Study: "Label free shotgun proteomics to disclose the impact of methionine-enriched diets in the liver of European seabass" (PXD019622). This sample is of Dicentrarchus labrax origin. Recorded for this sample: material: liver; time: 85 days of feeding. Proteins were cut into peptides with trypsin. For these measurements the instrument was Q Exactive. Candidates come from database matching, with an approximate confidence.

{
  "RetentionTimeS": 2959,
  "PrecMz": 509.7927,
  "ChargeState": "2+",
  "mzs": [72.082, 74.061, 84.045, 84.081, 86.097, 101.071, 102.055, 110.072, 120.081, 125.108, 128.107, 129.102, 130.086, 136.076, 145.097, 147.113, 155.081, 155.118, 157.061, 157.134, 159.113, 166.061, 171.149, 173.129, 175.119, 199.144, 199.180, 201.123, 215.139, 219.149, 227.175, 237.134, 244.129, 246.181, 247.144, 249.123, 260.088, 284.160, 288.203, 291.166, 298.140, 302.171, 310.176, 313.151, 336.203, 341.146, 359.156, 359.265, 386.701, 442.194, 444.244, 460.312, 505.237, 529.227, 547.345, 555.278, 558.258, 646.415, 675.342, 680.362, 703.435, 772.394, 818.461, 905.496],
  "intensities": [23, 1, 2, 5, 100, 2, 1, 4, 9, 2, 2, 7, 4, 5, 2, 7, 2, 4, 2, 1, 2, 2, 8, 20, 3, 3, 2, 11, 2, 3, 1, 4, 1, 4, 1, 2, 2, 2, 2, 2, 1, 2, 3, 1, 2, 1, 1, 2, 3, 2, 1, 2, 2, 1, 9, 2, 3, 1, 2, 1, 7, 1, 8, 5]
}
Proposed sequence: LSDGVSTLVK
Est. probability: 99%
Other possibilities: n/a
Modified residues: none; Molecular formula: C44H79N11O16; Mass error: +0.2 ppm; Cleavages seen: 9 of 9; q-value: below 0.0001; Species: Dicentrarchus labrax; Precursor neutral mass: 1017.571 Da; Residues whose order the peaks leave open: none
Marked peaks: 147.113 = y1, 246.181 = y2, 359.265 = y3, 460.312 = y4, 547.345 = y5, 646.415 = y6, 703.435 = y7, 818.461 = y8, 905.496 = y9, 201.123 = b2, 129.102 = y1-H2O, 130.086 = y1-NH3, 444.244 = y9-H2O^2, 298.140 = b3-H2O, 173.129 = a2, 215.139 = TL internal, 244.129 = GVS internal, 260.088 = SDG internal, 284.160 = STL-H2O internal, 302.171 = STL internal, 359.156 = SDGV internal, 72.082 = Imm-V, 74.061 = Imm-T, 84.081 = Imm-K-NH3, 86.097 = Imm-L/I